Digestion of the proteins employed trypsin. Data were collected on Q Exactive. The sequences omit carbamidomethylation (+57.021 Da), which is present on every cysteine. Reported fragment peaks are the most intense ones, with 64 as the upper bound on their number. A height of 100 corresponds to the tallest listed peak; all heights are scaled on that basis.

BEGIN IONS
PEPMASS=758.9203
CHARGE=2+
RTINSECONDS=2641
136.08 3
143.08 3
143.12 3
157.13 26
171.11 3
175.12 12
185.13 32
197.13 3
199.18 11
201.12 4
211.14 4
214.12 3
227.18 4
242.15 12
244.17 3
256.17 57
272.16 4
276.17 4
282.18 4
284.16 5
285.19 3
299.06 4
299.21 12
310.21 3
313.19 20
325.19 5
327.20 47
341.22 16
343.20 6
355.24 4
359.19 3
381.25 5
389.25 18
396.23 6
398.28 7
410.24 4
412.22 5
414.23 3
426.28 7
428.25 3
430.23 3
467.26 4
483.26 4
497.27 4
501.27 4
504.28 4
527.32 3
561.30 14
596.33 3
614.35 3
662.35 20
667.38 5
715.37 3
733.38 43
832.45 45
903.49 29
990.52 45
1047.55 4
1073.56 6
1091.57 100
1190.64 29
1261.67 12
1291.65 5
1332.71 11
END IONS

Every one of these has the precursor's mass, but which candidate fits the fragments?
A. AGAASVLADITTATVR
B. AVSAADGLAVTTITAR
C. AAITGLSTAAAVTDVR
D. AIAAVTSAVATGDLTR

Chosen: D (AIAAVTSAVATGDLTR). Compare the matched b and y ions: 1 for A, 2 for B, 9 for C and 19 for D.

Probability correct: 0.99
Assigned peaks:
- 1091.57: y11
- 256.17: b3
- 327.20: b4
- 990.52: y10
- 832.45: y8
- 733.38: y7
- 185.13: b2
- 903.49: y9
- 1190.64: y12
- 157.13: a2
- 662.35: y6
- 389.25: y3
- 561.30: y5
- 175.12: y1
- 242.15: AAV internal
- 299.21: a4
- 1261.67: y13
- 1332.71: y14
- 343.20: AAVT internal
- 1073.56: y11-H2O
- 667.38: b8-H2O
- 201.12: VT internal
- 355.24: IAAV internal
- 276.17: y2
- 504.28: y4
- 272.16: AVT internal
- 527.32: b6
- 596.33: b7-H2O
- 171.11: AV internal
- 143.08: AA internal
- 715.37: y7-H2O
- 614.35: b7
- 143.12: AV-CO internal
- 359.19: AVTS internal